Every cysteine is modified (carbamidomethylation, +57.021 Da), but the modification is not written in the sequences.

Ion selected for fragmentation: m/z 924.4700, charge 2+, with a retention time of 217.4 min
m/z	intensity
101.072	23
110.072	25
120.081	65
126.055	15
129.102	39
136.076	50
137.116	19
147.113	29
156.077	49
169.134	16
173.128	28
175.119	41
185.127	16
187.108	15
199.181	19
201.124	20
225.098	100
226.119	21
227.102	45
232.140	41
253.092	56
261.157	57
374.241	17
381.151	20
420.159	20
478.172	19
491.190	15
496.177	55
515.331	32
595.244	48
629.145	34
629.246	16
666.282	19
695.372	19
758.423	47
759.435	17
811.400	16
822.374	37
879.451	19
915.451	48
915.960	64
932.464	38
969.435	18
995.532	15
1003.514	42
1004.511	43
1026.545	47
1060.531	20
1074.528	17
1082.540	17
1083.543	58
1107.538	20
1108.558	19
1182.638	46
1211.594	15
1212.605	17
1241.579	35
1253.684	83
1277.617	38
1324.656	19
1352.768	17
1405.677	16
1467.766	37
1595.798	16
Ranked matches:
  N[Deamidated]HQDVAGVFALSSFLNK (confidence 0.99)
Monoisotopic mass: 1846.9214 Da
Precursor error: +2.2 ppm
Share of listed intensity explained: 51%
From protein: Lysophospholipase-like protein 1 (LYPLAL1, Q5VWZ2)
Taxon: Homo sapiens
Neutral mass: 1846.925 Da
Residues the ladder does not order: N1-H2, G7-V8, A10-L11, S12-F14
Fragment assignments: {"a2": 225.098, "y12": 1253.684, "immonium F": 120.081, "p-NH3 2+": 915.960, "y2": 261.157, "b2": 253.092, "b4": 496.177, "b5": 595.244, "p-H2O 2+": 915.451, "y9": 1026.545, "y11": 1182.638, "y1-H2O": 129.102, "b8": 822.374, "y14": 1467.766, "y1": 147.113, "int LS-CO": 173.128, "immonium H": 110.072, "immonium Q": 101.072, "int LS": 201.124, "b3": 381.151, "b4-H2O": 478.172, "b6": 666.282, "y6": 695.372, "b9": 969.435, "y3": 374.241, "y13": 1352.768, "int AL": 185.127}

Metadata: Species of origin: Homo sapiens. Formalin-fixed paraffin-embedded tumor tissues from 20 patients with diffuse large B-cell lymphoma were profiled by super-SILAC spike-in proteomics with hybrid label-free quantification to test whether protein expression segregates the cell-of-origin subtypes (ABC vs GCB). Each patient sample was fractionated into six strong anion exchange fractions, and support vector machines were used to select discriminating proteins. Experimental condition: material: formalin-fixed paraffin-embedded tumor tissue; clinical group: diffuse large B-cell lymphoma; mixed: patient tumor and super-SILAC cell line standard; extract: tryptic peptides, strong anion exchange fractionation. The proteins were cleaved with trypsin. The technique used to fragment the peptides was HCD.